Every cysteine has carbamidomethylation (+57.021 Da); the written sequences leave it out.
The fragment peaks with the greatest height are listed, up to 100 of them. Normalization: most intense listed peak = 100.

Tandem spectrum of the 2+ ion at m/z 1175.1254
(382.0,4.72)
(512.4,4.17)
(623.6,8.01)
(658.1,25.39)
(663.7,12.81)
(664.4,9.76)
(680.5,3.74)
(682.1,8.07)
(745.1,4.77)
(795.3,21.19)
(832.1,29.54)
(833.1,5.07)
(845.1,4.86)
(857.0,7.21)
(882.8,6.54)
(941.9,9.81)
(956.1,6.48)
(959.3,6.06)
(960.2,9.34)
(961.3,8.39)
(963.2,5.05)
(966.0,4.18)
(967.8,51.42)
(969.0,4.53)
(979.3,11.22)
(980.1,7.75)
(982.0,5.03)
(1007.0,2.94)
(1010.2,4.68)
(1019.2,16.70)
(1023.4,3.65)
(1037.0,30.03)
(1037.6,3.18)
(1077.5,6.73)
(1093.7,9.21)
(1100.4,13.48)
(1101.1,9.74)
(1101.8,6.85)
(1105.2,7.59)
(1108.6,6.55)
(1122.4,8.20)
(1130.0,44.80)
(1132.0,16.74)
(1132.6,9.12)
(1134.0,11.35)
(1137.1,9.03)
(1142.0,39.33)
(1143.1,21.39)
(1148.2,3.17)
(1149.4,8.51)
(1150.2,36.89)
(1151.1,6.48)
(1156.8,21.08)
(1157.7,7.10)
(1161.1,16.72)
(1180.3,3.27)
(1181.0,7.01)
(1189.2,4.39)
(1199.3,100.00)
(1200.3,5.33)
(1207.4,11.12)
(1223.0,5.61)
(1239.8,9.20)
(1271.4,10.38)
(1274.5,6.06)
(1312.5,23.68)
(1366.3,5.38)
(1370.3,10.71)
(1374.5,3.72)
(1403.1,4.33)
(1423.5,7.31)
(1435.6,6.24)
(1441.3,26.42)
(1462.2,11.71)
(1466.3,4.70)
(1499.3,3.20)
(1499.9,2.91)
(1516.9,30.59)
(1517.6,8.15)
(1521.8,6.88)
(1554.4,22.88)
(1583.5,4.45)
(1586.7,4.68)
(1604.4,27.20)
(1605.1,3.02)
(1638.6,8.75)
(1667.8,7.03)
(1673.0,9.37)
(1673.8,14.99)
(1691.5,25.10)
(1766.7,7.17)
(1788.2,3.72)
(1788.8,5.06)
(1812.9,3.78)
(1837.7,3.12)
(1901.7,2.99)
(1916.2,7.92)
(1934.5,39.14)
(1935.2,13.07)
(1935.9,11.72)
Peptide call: ETAIPAVLLELGYM[+15.9949]SSPTELAK
P(correct): 0.99
Next best: none
Modifications: oxidation on M14
Formula: C105H173N23O35S
Monoisotopic mass: 2348.2185 Da
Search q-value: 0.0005
Species: Trichococcus patagoniensis
Order taken from the database: E1-I4, P17-K22
Fragment matches: y6 = 658.1; b7 = 682.1; y7 = 745.1; b8 = 795.3; y8 = 832.1; y8 isotope = 833.1; y18²⁺ = 967.8; y9 = 979.3; b10-H2O = 1019.2; a11 = 1122.4; b11 = 1150.2; b11 isotope = 1151.1; y11 = 1199.3; y11 isotope = 1200.3; b12 = 1207.4; y12 = 1312.5; b13 = 1370.3; y13-H2O = 1423.5; y13 = 1441.3; b14 = 1517.6; y14 = 1554.4; b15-H2O = 1586.7; b15 = 1604.4; b16 = 1691.5; y16 = 1766.7; y17 = 1837.7; y18 = 1934.5

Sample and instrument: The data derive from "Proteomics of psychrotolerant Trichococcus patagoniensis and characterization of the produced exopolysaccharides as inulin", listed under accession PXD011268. The sample material stems from Trichococcus patagoniensis. The proteins were cleaved with trypsin. Setup: LTQ Orbitrap, CID. The fragment scans are low resolution (about ±0.5 m/z).